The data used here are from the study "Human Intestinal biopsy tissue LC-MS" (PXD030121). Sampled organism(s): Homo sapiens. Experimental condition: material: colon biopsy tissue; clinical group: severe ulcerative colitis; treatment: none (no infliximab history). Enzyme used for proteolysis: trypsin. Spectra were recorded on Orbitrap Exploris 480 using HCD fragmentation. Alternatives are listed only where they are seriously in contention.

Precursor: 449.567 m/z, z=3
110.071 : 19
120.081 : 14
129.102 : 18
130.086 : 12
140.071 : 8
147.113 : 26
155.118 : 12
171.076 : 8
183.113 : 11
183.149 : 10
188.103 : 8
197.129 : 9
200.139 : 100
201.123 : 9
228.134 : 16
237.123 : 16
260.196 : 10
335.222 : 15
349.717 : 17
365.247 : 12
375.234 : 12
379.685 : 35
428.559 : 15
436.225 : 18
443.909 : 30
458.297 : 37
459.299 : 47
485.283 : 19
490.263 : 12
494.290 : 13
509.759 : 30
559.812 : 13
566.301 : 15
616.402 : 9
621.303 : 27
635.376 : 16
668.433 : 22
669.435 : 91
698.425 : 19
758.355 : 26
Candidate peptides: {"[Gln->pyro-Glu]-QTM[Oxidation]EELKDLLK": "90%"}
Modifications: cyclisation to pyroglutamate on the N-terminus and oxidation on M3
Formula: C58H99N13O21S
Theoretical neutral mass: 1345.6799 Da
Bonds covered: 5 of 10
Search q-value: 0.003
Source protein: Hepatocyte growth factor-regulated tyrosine kinase substrate (HGS, O14964)
Position in protein: 87-97
Organism: Homo sapiens
Order taken from the database: Q1-M3, K7-L9
Interpreted peaks: 147.113: y(1), 260.196: y(2), 616.402: y(5), 365.247: y(6)++, 494.290: y(8)++, 129.102: y(1)-H2O, 130.086: y(1)-NH3, 485.283: y(8)-H2O++